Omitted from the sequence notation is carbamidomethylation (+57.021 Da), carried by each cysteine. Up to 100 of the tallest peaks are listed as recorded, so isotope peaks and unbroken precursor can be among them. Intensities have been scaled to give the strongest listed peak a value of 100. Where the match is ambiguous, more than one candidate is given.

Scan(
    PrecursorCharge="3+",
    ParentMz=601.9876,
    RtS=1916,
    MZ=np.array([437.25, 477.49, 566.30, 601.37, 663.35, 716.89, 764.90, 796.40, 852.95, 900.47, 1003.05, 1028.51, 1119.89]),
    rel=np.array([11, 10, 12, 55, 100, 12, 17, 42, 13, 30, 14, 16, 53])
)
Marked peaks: y(3) = 437.25; y(4) = 566.30; y(5) = 663.35; y(13)^2 = 796.40; y(14)^2 = 852.95; b(8) = 900.47; b(9) = 1028.51
Potential peptides:
#1 VLTRPM[Oxidation]ADQLPEVYR (0.99)
Precursor error: +3.4 ppm | Share of listed intensity explained: 58% | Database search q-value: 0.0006 | Residues the ladder does not order: T3-D8, V13-R15

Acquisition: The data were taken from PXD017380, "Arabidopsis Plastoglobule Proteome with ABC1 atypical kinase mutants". Derived from Arabidopsis thaliana. Recorded for this sample: strain: Col-0; time: 2.5 weeks growth; medium: soil, 16 hour photoperiod. Proteolytic enzyme: trypsin. Which instrument? Q Exactive.